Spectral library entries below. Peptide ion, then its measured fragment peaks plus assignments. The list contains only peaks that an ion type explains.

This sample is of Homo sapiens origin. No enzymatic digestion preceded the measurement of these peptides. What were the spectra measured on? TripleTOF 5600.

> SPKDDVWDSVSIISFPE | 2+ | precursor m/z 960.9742
{245.115, 100%} <y2>
{392.183, 18%} <y3>
{472.230, 7%} <b8++>
{515.730, 9%} <b9++>
{543.234, 9%} <b5>
{642.312, 22%} <b6>
{810.393, 8%} <b7-H2O>
{943.422, 15%} <b8>
{1012.448, 10%} <b9-H2O>
{1030.469, 10%} <b9>
{1093.521, 7%} <y10>
{1111.499, 12%} <b10-H2O>
{1198.541, 13%} <b11-H2O>
{1216.550, 17%} <b11>
{1311.636, 9%} <b12-H2O>
{1329.617, 11%} <b12>
{1442.738, 13%} <b13>
How sure: almost certain

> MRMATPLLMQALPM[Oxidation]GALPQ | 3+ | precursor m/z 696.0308
{104.053, 9%} <imm. M>
{147.076, 11%} <y1>
{227.098, 8%} <y2-NH3>
{244.122, 100%} <y2>
{302.115, 14%} <PM[Oxidation]G internal>
{312.188, 9%} <TPL internal>
{357.211, 18%} <y3>
{373.154, 15%} <PM[Oxidation]GA internal>
{486.234, 10%} <PM[Oxidation]GAL internal>
{591.269, 10%} <b5>
{654.372, 12%} <PLLMQA internal>
{665.353, 7%} <y7-CH4SO>
{688.336, 8%} <b6>
{729.364, 15%} <y7>
{801.408, 35%} <b7>
{886.497, 18%} <a8>
{914.495, 39%} <b8>
{1017.542, 12%} <a9>
{1045.537, 17%} <b9>
{1173.589, 21%} <b10>
{1244.656, 10%} <b11>
{1329.705, 10%} <a12>
{1339.746, 12%} <b12-H2O>
{1357.721, 11%} <b12>
{1601.785, 22%} <b14>
{1729.836, 11%} <b16>
How sure: almost certain